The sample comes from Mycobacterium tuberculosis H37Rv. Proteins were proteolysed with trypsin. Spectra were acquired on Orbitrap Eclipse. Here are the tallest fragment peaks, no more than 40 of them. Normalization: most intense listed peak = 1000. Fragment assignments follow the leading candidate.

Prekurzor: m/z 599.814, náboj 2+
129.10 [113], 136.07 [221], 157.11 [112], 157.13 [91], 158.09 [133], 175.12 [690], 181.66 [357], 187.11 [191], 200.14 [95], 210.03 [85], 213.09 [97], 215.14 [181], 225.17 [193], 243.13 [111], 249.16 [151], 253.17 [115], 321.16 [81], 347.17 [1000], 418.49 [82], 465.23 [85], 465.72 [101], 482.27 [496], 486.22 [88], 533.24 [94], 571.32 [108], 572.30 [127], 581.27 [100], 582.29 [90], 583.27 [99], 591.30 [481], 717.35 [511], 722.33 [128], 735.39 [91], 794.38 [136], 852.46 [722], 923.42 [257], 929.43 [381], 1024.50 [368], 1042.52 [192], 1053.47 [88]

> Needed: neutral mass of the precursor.
It comes to 1197.613 Da, via (m/z − 1.00728) × 2.

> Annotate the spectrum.
- y_1, 175.12
- y_3, 347.17
- y_5, 533.24
- y_7, 717.35
- y_9, 929.43
- y_10, 1042.52
- b_4, 482.27
- b_8, 852.46
- b_10, 1024.50
- y_1-H2O, 157.11
- y_1-NH3, 158.09
- b_2-NH3, 253.17
- precursor-NH3^2, 591.30
- internal PD, 213.09
- internal PDALAD, 583.27

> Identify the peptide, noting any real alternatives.
RLPDALADGDR
Match confidence: 99%

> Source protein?
Mycocerosic acid synthase-like polyketide synthase (pks5, O53901), residues 259 to 269 (not unique: other genes encoding it, 1).